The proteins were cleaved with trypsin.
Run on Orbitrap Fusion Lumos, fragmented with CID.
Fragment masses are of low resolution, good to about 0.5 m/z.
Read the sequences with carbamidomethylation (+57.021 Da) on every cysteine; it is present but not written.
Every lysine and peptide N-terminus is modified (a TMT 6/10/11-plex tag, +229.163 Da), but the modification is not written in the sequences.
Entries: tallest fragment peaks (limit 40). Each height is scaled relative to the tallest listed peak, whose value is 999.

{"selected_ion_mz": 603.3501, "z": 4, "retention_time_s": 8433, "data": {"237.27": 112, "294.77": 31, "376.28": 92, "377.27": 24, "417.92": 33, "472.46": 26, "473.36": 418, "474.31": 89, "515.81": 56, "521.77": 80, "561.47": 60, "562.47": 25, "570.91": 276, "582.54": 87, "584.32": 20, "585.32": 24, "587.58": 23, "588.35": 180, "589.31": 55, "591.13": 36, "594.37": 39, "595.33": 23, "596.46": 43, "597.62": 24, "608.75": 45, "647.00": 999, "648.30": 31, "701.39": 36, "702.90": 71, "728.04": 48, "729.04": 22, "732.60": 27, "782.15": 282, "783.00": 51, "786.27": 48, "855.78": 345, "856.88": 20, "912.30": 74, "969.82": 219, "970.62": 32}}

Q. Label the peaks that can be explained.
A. 376.28 (y1 +K), 473.36 (y2 +P), 237.27 (y2^2), 588.35 (y3 +D), 294.77 (y3^2), 701.39 (y4 +L), 561.47 (b8^2), 732.60 (b12^2), 782.15 (b13^2 +V), 855.78 (b14^2 +F), 570.91 (b14^3), 912.30 (b15^2 +L), 969.82 (b16^2 +D), 647.00 (b16^3), 474.31 (y2 isotope), 589.31 (y3 isotope)

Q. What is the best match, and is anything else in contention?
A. GHEVTVLRPSASVFLDPK
Probability: 0.99

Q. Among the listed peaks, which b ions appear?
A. b8, b12, b13, b14, b15 and b16.

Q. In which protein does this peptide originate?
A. UDP-glucuronosyltransferase (Ugt2b35, F7FMW8), residues 50 to 67.